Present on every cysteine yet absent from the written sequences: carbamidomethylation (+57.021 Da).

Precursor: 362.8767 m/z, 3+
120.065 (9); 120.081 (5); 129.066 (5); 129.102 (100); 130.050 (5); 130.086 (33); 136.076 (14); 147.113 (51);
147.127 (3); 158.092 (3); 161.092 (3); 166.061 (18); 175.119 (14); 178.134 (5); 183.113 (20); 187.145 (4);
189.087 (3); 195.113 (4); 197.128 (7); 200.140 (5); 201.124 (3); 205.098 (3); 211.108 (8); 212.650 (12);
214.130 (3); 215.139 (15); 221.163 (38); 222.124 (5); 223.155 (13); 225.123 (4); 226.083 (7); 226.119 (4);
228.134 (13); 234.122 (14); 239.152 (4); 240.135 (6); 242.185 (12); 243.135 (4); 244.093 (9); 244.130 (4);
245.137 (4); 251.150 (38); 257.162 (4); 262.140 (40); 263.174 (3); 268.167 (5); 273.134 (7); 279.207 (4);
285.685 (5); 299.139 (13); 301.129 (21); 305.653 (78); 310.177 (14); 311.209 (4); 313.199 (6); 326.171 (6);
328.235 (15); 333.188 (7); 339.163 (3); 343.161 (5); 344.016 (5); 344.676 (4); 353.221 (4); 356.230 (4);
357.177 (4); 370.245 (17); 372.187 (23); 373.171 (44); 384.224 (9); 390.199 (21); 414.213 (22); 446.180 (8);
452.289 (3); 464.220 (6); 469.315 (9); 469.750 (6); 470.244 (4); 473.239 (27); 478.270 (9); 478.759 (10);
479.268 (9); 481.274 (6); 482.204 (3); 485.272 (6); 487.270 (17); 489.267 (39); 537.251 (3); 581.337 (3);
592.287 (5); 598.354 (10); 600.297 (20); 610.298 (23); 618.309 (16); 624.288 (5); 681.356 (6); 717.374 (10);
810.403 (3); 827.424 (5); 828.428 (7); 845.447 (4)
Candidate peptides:
1. LKQVEVQDK (near certain)
Precursor mass error: +0.2 ppm; Share of listed intensity explained: 44%; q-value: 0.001; Precursor neutral mass: 1085.608 Da; Order not shown by the fragments: none
Ions assigned: y1-H2O 129.102 | y1-NH3 130.086 | y1 147.113 | b2 242.185 | y2-H2O 244.130 | y4(2+) 245.137 | y2 262.140 | internal VQD 343.161 | b3-NH3 353.221 | internal KQV 356.230 | internal QVE 357.177 | b3 370.245 | y3-H2O 372.187 | y3-NH3 373.171 | y3 390.199 | y7-H2O(2+) 414.213 | b4-NH3 452.289 | b4 469.315 | y8-NH3(2+) 478.759 | internal KQVE 485.272 | y8(2+) 487.270 | y4 489.267 | b5 598.354 | y5-H2O 600.297 | y5 618.309 | y6 717.374 | y7-H2O 827.424

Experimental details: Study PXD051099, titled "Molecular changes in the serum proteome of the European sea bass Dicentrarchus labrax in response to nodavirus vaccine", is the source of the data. In terms of species, the sample is from Dicentrarchus labrax. Conditions of this sample: material: blood serum. Digestion of the proteins employed trypsin. Recorded on Orbitrap Exploris 480.